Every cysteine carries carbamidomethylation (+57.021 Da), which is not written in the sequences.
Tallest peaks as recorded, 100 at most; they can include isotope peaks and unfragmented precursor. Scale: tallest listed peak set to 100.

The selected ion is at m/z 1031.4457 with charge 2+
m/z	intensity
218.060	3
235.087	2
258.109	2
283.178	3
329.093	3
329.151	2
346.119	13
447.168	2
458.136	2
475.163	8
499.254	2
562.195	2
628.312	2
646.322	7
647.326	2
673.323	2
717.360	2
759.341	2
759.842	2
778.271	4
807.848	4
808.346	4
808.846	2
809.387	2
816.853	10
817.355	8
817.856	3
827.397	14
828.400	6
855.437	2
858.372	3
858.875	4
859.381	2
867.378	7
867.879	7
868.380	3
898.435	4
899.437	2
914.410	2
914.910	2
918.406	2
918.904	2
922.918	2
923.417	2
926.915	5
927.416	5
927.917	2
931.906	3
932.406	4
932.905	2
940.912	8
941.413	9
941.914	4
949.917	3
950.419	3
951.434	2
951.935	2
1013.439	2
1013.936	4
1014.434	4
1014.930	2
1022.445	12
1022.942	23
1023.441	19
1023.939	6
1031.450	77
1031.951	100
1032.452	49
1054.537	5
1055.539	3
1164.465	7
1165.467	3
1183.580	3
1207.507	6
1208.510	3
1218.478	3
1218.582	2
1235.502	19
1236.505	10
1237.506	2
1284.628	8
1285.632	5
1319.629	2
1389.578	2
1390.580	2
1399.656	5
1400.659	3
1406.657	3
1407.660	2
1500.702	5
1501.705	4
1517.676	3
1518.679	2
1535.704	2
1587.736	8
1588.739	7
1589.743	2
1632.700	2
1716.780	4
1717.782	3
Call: CGQESTDTERAPGKDTFY
ID confidence: very strong
Modifications: only the fixed ones
Error: +1.1 ppm
Share of listed intensity explained: 92%
Bond coverage: 15 of 17
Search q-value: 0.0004
Protein: Mannan-binding lectin serine protease 2 (MASP2, O00187)
Position in protein: 90-107
Protein's organism: Homo sapiens
Neutral mass: 2060.877 Da
Order taken from the database: C1-G2, P12-G13
Explained peaks: 218.060 b2 | 258.109 QE internal | 283.178 PGK internal | 329.093 b3-NH3 | 329.151 y2 | 346.119 b3 | 447.168 a4 | 458.136 b4-NH3 | 475.163 b4 | 499.254 PGKDT internal | 562.195 b5 | 646.322 PGKDTF internal | 647.326 PGKDTF internal isotope | 673.323 y5 | 759.341 b14²⁺ | 759.842 b14²⁺ isotope | 778.271 b7 | 807.848 b15-H2O²⁺ | 808.346 b15-H2O²⁺ isotope | 808.846 b15-H2O²⁺ 2nd isotope | 809.387 y7-H2O | 816.853 b15²⁺ | 817.355 b15²⁺ isotope | 817.856 b15²⁺ 2nd isotope | 827.397 y7 | 828.400 y7 isotope | 858.372 b16-H2O²⁺ | 858.875 b16-H2O²⁺ isotope | 859.381 b16-H2O²⁺ 2nd isotope | 867.378 b16²⁺ | 867.879 b16²⁺ isotope | 868.380 b16²⁺ 2nd isotope | 898.435 y8 | 899.437 y8 isotope | 914.410 y16-NH3²⁺ | 914.910 y16-NH3²⁺ isotope | 922.918 y16²⁺ | 923.417 y16²⁺ isotope | 931.906 b17-H2O²⁺ | 932.406 b17-NH3²⁺ | 932.905 b17-NH3²⁺ isotope | 940.912 b17²⁺ | 941.413 b17²⁺ isotope | 941.914 b17²⁺ 2nd isotope | 1022.445 parent-H2O²⁺ | 1022.942 parent-NH3²⁺ | 1023.441 parent-NH3²⁺ isotope | 1023.939 parent-NH3²⁺ 2nd isotope | 1031.450 parent²⁺ | 1031.951 parent²⁺ isotope | 1032.452 parent²⁺ 2nd isotope | 1054.537 y9 | 1055.539 y9 isotope | 1164.465 b10 | 1165.467 b10 isotope | 1183.580 y10 | 1207.507 a11 | 1208.510 a11 isotope | 1218.478 b11-NH3 | 1235.502 b11 | 1236.505 b11 isotope | 1237.506 b11 2nd isotope | 1284.628 y11 | 1285.632 y11 isotope | 1389.578 b13 | 1390.580 b13 isotope | 1399.656 y12 | 1400.659 y12 isotope | 1500.702 y13 | 1501.705 y13 isotope | 1517.676 b14 | 1518.679 b14 isotope | 1587.736 y14 | 1588.739 y14 isotope | 1589.743 y14 2nd isotope | 1632.700 b15 | 1716.780 y15 | 1717.782 y15 isotope

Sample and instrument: The sample was sourced from Homo sapiens. Digestion enzyme: chymotrypsin. The peptide ions were fragmented by HCD.